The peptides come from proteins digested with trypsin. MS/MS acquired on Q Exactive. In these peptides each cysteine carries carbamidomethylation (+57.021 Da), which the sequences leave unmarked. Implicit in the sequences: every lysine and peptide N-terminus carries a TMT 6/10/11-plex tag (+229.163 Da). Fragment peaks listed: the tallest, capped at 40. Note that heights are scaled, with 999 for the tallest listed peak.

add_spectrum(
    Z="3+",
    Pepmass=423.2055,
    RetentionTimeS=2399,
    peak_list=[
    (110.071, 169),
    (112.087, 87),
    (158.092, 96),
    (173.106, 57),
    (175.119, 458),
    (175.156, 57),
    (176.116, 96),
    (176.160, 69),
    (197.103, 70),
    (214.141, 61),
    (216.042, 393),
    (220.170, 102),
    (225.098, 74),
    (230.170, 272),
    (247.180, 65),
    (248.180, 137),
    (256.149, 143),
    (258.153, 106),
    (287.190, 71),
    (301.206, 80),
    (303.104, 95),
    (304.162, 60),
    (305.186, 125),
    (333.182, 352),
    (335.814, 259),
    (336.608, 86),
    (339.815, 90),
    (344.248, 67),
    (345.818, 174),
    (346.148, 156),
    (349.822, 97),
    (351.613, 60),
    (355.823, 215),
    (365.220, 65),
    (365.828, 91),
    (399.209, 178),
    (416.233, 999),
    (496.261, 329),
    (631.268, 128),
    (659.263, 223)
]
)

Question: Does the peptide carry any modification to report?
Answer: Modified: yes (phosphorylation on Y3).

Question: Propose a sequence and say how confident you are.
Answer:
- ADY[+79.9663]IPSHR (0.99)

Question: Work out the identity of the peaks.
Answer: 416.23 [b2]; 175.12 [y1]; 216.04 [imm. Y(ph)]; 496.26 [y4]; 230.17 [cleaved tag]; 659.26 [b3]; 399.21 [y3]; 110.07 [imm. H]; 631.27 [a3]; 158.09 [y1-NH3]; 112.09 [imm. R-NH3]; 301.21 [b1]; 225.10 [int SH]; 197.10 [int SH-CO]

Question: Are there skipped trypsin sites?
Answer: No, none.

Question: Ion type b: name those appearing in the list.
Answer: b1, b2 and b3.

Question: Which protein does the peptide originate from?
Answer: Tyrosine-protein phosphatase non-receptor type 14 (PTPN14, Q15678), residues 423 to 430.